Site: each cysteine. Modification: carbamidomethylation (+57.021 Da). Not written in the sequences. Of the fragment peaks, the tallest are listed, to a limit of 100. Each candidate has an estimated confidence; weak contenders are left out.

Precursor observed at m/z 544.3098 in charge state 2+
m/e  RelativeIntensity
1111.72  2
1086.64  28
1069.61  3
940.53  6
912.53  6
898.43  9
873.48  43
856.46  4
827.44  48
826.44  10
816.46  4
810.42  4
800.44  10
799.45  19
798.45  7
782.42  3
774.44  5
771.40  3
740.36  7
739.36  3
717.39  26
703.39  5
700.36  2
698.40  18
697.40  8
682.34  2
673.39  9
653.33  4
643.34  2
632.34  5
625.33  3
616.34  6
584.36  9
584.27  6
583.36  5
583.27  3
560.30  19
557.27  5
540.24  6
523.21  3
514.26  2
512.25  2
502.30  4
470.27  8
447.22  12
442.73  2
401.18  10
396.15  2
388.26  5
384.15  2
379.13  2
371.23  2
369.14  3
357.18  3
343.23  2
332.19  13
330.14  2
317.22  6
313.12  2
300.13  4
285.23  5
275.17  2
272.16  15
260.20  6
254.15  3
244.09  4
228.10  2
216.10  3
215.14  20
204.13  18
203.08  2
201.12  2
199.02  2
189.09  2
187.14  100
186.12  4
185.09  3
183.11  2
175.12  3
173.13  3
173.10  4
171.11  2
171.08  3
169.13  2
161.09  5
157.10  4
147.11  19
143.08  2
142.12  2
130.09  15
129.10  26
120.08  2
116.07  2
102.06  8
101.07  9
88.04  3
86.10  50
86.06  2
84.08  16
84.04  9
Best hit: TLGVTNNAIGK (prob. 99%)
Modified residues: none
Molecular formula: C46H82N14O16
Calculated mass: 1086.6033 Da
What each peak is: 147.11 [y1+], 204.13 [y2+], 317.22 [y3+], 388.26 [y4+], 502.30 [y5+], 616.34 [y6+], 717.39 [y7+], 816.46 [y8+], 873.48 [y9+], 215.14 [b2+], 272.16 [b3+], 371.23 [b4+], 700.36 [b7+], 771.40 [b8+], 129.10 [y1-H2O+], 130.09 [y1-NH3+], 186.12 [y2-H2O+], 798.45 [y8-H2O+], 856.46 [y9-NH3+], 254.15 [b3-H2O+], 187.14 [a2+], 343.23 [a4+], 157.10 [int. GV], 171.11 [int. LG], 173.13 [int. VT-CO], 183.11 [int. VT-H2O], 201.12 [int. VT], 216.10 [int. TN], 300.13 [int. NNA], 330.14 [int. TNN], 401.18 [int. TNNA], 84.08 [immonium K-NH3], 86.10 [immonium L/I]
Probable second peptide in the scan: RAEILNEIK, 2+, precursor 543.32. Ions: 260.20 [y2+], 470.27 [b4+], 583.36 [b5+], 697.40 [b6+], 826.44 [b7+]

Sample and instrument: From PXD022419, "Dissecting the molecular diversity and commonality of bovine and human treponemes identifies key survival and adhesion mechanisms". Experimental condition: organism: Treponema phagedenis; material: cell pellet. Digestion: trypsin. Data acquired on Q Exactive.